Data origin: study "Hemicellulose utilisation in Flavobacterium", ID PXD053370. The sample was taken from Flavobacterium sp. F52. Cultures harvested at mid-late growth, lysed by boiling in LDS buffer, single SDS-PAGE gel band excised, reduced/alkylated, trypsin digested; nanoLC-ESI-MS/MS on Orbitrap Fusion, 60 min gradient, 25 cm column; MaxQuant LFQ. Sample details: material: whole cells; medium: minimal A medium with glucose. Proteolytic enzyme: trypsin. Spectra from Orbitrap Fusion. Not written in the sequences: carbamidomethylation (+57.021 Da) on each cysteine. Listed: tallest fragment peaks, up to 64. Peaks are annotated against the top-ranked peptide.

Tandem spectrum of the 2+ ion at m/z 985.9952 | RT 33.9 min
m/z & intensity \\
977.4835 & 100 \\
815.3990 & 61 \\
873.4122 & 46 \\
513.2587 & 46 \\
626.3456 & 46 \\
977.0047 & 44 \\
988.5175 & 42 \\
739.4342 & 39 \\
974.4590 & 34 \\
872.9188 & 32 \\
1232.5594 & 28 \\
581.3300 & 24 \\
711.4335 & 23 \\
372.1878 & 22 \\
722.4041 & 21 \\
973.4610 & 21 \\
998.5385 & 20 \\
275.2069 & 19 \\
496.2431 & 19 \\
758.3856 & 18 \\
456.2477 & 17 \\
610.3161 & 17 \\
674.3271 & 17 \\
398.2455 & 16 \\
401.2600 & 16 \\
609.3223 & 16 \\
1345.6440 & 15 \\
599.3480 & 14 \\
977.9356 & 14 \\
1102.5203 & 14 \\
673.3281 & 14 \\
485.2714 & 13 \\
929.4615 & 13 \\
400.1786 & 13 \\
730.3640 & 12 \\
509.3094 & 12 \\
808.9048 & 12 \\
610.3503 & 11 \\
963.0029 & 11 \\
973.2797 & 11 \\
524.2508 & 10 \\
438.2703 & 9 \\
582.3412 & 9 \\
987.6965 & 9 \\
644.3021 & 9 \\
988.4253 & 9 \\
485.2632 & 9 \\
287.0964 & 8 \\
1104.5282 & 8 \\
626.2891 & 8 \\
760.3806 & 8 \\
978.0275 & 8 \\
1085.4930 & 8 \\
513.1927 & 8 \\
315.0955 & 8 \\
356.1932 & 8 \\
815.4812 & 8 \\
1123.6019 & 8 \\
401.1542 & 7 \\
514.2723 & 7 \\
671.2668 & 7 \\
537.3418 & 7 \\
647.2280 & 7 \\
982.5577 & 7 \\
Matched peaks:
* 275.2069 = y2
* 438.2703 = y3
* 509.3094 = y4
* 973.4610 = y8
* 1232.5594 = y10
* 1345.6440 = y11
* 673.3281 = y11^2
* 758.3856 = y13^2
* 815.3990 = y14^2
* 872.9188 = y15^2
* 929.4615 = y16^2
* 456.2477 = b4
* 513.2587 = b5
* 626.3456 = b6
* 739.4342 = b7
* 998.5385 = b9
* 496.2431 = b5-NH3
* 609.3223 = b6-NH3
* 722.4041 = b7-NH3
* 485.2714 = a5
* 977.0047 = precursor-H2O^2
* 977.4835 = precursor-NH3^2
* 287.0964 = int(DNG)
Candidate sequences:
1. LLDNGLIMQGEYDAYKK [near certain, 99%]
PTMs: none
Error: -3.1 ppm
Precursor neutral mass: 1969.976 Da
Residues the ladder does not order: M8-Q9, G10-D13